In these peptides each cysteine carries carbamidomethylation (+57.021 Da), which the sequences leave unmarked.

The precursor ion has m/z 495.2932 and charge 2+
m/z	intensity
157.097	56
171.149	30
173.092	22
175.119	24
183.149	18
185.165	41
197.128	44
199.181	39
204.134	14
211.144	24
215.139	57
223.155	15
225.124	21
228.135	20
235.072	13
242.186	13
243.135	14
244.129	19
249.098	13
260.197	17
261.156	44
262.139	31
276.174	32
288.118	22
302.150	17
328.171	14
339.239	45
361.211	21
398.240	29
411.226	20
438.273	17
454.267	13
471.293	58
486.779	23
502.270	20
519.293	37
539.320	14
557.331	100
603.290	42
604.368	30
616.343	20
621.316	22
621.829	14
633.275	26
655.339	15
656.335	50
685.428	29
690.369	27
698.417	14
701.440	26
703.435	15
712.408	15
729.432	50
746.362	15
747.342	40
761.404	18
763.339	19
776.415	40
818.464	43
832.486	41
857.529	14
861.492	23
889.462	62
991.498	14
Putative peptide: KYNLPLKN [0.99]
Calculated mass: 988.5706 Da
Cleavages seen: 6 of 7
From protein: 4-hydroxy-tetrahydrodipicolinate synthase (dapA, O67216)
Position in protein: 287-294
Protein's organism: Aquifex aeolicus
Stretches of unproven order: N3-L4
Annotation:
y2-NH3: 244.13
y2: 261.16
y4-NH3: 454.27
y4: 471.29
p-NH3++: 486.78
b4-NH3: 502.27
b4: 519.29
b5: 616.34
y6: 698.42
a6: 701.44
b6-NH3: 712.41
b6: 729.43
b7: 857.53
y7: 861.49

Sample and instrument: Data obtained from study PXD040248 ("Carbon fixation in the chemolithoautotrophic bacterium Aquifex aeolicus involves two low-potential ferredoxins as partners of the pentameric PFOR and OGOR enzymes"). Biological source: Aquifex aeolicus. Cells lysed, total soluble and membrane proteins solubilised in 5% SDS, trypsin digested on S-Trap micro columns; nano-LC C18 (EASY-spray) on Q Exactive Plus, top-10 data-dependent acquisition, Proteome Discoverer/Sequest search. Recorded for this sample: strain: VF5; material: cells; medium: SME mineral medium with thiosulfate under H2/CO2; time: late exponential phase; extract: total protein extract (5% SDS), S-Trap digestion. Digestion of the proteins employed trypsin. Fragmentation method: HCD.